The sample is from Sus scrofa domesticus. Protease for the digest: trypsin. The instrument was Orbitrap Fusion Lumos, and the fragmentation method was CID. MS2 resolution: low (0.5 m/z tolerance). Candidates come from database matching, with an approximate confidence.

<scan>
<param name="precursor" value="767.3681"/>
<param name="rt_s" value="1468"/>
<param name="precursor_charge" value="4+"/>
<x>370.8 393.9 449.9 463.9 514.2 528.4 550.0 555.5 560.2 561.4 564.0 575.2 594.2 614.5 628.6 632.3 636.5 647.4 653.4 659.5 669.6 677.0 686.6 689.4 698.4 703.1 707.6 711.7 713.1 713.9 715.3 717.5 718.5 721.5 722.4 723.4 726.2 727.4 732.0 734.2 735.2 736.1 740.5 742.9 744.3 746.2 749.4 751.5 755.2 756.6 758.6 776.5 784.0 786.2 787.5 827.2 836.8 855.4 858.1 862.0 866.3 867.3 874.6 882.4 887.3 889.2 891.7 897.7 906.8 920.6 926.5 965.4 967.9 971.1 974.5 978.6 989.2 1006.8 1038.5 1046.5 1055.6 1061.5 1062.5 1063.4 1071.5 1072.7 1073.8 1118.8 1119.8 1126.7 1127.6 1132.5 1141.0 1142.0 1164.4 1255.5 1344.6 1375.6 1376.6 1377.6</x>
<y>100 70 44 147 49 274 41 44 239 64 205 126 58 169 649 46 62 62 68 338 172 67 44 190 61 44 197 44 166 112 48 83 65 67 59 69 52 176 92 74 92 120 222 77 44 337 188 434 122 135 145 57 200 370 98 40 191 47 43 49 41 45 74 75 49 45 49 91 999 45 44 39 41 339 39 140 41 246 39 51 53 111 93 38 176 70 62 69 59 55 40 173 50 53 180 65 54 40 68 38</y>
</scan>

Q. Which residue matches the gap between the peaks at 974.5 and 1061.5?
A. Spacing 87.0 -> serine (S), residue mass 87.0.

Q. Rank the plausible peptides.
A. (tmt)-RGPAEGEEAEPVDRGPESSTPEGGPSSR (confident, 99%)

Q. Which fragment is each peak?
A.
* 906.8 = y18 2+ or b25 3+
* 628.6 = b10 2+
* 786.2 = y8
* 971.1 = y19 2+
* 528.4 = b8 2+
* 1006.8 = y20 2+
* 560.2 = y6
* 740.5 = b5
* 564.0 = b9 2+
* 784.0 = b13 2+
* 689.4 = y7
* 1164.4 = y23 2+
* 669.6 = b17 3+
* 463.9 = b7 2+
* 575.2 = b14 3+
* 1061.5 = y11
* 370.8 = b5 2+
* 1062.5 = y11 isotope
* 723.4 = b5-NH3
* 561.4 = y6 isotope
* 1344.6 = y14
* 1055.6 = b8
* 887.3 = y9
* 862.0 = b14 2+
* 926.5 = b7
* 858.1 = y17 2+
* 974.5 = y10

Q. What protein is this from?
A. Protein phosphatase 1 regulatory subunit (A0A480QI27), residues 619 to 646; it is shared, with other genes numbering 1.

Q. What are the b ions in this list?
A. b5, b7, b8, b9, b10, b13, b14 and b17.

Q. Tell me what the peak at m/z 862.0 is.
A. What appears at m/z 862.0 is b14 2+, namely the first 14 residues (RGPAEGEEAEPVDR), charge 2+.